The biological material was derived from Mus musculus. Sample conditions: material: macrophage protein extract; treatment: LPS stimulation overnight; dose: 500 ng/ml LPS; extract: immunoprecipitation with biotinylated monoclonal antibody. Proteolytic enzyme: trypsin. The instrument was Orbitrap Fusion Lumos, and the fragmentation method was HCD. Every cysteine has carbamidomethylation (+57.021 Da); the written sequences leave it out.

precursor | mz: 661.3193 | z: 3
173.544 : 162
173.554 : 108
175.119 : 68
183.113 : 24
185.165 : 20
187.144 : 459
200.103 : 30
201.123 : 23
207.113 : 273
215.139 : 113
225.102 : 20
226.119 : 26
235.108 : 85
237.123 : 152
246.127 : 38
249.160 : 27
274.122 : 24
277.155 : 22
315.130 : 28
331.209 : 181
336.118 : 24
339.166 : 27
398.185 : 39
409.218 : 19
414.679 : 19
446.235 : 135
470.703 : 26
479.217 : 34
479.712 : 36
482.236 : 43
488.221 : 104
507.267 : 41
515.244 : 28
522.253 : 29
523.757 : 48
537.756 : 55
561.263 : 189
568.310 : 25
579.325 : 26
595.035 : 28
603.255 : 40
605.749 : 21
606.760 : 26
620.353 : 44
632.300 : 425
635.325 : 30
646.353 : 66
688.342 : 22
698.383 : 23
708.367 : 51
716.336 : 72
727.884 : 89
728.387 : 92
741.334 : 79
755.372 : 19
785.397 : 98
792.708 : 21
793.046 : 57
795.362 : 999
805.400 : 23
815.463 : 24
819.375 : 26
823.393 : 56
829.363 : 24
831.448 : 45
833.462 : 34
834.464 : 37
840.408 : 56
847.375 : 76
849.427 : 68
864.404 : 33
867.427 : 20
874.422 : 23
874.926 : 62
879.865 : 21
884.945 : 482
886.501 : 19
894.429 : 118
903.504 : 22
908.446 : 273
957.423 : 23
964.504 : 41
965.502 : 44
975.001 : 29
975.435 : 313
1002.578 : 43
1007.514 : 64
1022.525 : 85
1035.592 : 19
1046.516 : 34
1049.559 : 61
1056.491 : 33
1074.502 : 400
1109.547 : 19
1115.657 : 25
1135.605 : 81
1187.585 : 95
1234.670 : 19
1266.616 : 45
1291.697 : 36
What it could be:
#1 SFGSSHIMQVIYADDVGR, 99%
Mods: none | Formula: C86H132N24O28S | Error: -0.1 ppm | Matched intensity: 51% | Bonds covered: 12 of 17 | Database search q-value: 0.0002 | From protein: Ras GTPase-activating protein 4 (Rasa4, Q6PFQ7) | Observed mass: 1980.936 Da
Fragment assignments: 175.119 -> y1+; 207.113 -> a2+; 235.108 -> b2+; 249.160 -> int(IY-CO); 274.122 -> b3-H2O+; 277.155 -> int(IY); 331.209 -> y3+; 398.185 -> y7++; 446.235 -> y4+; 479.217 -> b9-H2O++; 479.712 -> b9-NH3++; 488.221 -> b9++; 537.756 -> b10++; 561.263 -> y5+; 603.255 -> b6+; 632.300 -> y6+; 688.342 -> a7+; 716.336 -> b7+; 795.362 -> y7+; 829.363 -> b8-H2O+; 847.375 -> b8+; 874.422 -> y16++; 908.446 -> y8+; 957.423 -> b9-H2O+; 975.435 -> b9+; 1007.514 -> y9+; 1056.491 -> b10-H2O+; 1074.502 -> b10+; 1187.585 -> b11+; 1266.616 -> y11+
Probably co-isolated: TIAQDYGVLKADEGISFR (3+, m/z 661.68): 215.139 -> b2+; 409.218 -> y3+; 579.325 -> y5+; 708.367 -> y6+; 823.393 -> y7+; 894.429 -> y8+; 1022.525 -> y9+; 1135.605 -> y10+; 1291.697 -> y12+